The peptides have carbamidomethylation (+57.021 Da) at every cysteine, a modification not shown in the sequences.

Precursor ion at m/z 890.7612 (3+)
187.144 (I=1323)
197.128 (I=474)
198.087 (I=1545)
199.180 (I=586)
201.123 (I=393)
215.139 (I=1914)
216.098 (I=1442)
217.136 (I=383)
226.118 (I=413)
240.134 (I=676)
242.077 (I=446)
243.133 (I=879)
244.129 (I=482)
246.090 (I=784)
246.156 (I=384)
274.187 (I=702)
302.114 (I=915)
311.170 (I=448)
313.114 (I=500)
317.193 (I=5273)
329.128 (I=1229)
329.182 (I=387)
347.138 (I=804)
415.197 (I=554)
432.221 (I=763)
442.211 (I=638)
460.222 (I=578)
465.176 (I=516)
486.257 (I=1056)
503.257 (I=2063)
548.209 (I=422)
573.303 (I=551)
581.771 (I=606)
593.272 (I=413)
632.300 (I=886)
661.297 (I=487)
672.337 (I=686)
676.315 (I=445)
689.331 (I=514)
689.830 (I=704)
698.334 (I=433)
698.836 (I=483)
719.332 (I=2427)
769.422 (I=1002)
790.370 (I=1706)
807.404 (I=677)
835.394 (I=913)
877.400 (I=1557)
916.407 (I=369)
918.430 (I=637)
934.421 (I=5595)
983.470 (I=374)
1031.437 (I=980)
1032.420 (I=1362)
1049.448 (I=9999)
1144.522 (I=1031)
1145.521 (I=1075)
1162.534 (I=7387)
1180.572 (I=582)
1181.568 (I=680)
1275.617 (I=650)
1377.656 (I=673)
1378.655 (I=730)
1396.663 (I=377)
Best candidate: IEKDWYTLMNTIIN(+0.98)GSASEADAAR, probability 0.99
Modifications: deamidation on N14; Molecular formula: C115H180N30O41S; Theoretical neutral mass: 2669.2643 Da; Precursor mass error: -0.9 ppm; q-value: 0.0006; Taxon: Escherichia coli
Annotated peaks:
1049.448: y11
1162.534: y12
934.421: y10
317.193: y3
719.332: y7
503.257: y5
215.139: a2
790.370: y8
877.400: y9
198.087: int NT-H2O
216.098: int NT
1032.420: y11-NH3
329.128: int MNT-H2O
1145.521: y12-H2O iso1
486.257: b4
1144.522: y12-H2O
1031.437: y11-H2O
302.114: int DW
835.394: b6
632.300: y6
243.133: b2
347.138: int MNT
246.090: int MN
432.221: y4
1378.655: b11-H2O iso1
689.830: b11-H2O²⁺ iso1
672.337: b5
1181.568: b9 iso1
807.404: a6
1377.656: b11-H2O
1275.617: y13
581.771: y12²⁺
1180.572: b9
460.222: int TLMN
415.197: y4-NH3
465.176: int DWY
689.331: b11-H2O²⁺
698.836: b11²⁺ iso1
244.129: int KD
311.170: int NTI-H2O
698.334: b11²⁺
593.272: int KDWY
329.182: int NTI
246.156: y2
916.407: y10-H2O

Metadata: Sample: Escherichia coli. Digest: trypsin. Spectra were acquired by HCD fragmentation; the instrument was Q Exactive.